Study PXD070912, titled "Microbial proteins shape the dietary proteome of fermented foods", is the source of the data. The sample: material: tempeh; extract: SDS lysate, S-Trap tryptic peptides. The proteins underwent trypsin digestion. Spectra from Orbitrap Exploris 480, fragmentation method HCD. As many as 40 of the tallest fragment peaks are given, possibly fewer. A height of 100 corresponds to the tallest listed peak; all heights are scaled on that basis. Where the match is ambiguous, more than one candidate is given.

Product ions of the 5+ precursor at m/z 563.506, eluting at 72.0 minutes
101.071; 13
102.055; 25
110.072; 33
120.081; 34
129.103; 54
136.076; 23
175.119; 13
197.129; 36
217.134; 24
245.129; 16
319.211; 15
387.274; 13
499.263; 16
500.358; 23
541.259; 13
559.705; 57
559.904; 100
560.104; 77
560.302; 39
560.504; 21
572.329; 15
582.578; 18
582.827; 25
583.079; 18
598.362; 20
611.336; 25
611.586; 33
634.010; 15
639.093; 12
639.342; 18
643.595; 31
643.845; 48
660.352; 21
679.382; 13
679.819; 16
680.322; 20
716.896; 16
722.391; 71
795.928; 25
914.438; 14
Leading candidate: QLEDGRTLADYNIQKESTLHLVLR via the M+1 peak
Estimated probability: 0.55
Competing matches: QLEDGRTLADYDIQKESTLHLVLR (0.30)
More than one peptide fits the precursor and some of the fragments.
Precursor neutral mass: 2812.494 Da (M+1 peak)
Annotated peaks, taking the likeliest candidate:
101.071; 13 <a1+>
102.055; 25 <imm E>
110.072; 33 <imm H>
120.081; 34 <none>
129.103; 54 <none>
136.076; 23 <imm Y>
175.119; 13 <y1+>
197.129; 36 <none>
217.134; 24 <none>
245.129; 16 <none>
319.211; 15 <y5++>
387.274; 13 <y3+>
499.263; 16 <none>
500.358; 23 <y4+>
541.259; 13 <none>
559.705; 57 <prec-H2O^5>
559.904; 100 <prec-NH3^5>
560.104; 77 <prec-NH3^5 M+1>
560.302; 39 <prec-NH3^5 M+2>
560.504; 21 <prec-NH3^5 M+3>
572.329; 15 <none>
582.578; 18 <none>
582.827; 25 <none>
583.079; 18 <none>
598.362; 20 <y10++>
611.336; 25 <none>
611.586; 33 <none>
634.010; 15 <y16+++>
639.093; 12 <none>
639.342; 18 <none>
643.595; 31 <none>
643.845; 48 <none>
660.352; 21 <none>
679.382; 13 <none>
679.819; 16 <b12-H2O++>
680.322; 20 <b12-H2O++ M+1>
716.896; 16 <none>
722.391; 71 <none>
795.928; 25 <none>
914.438; 14 <none>